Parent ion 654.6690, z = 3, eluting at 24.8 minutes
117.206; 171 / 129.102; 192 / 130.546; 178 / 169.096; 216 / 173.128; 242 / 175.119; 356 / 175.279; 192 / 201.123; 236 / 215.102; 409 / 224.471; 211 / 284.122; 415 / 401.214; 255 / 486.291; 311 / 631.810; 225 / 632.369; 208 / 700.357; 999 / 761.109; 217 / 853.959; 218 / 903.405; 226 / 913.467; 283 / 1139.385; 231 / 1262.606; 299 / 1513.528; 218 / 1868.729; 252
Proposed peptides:
* VDSIIATPDHNVPTTPER 90%
Molecular formula: C84H136N24O30
Theoretical neutral mass: 1960.9854 Da
Share of listed intensity explained: 55%
Bond coverage: 6 of 17
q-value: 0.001
Neutral mass: 1960.985 Da
Order not shown by the fragments: V1-D2, S3-T7, P8-H10, N11-V12, P13-T15, P16-E17
Fragment annotation: y6 (700.357), b3-H2O (284.122), b2 (215.102), y1 (175.119), y11 (1262.606), y8 (913.467), y3 (401.214), int(SI-CO) (173.128), int(SI) (201.123), b12++ (631.810)

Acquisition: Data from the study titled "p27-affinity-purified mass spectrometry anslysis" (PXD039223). Experimental condition: organism: Homo sapiens; strain: HEK293T; material: cells; genotype: overexpression of Flag-tagged p27 (CDKN1B); treatment: anti-Flag (p27) immunoprecipitation; extract: immunoprecipitate. Proteins were proteolysed with trypsin. MS2 spectra: HCD, acquired on Q Exactive HF.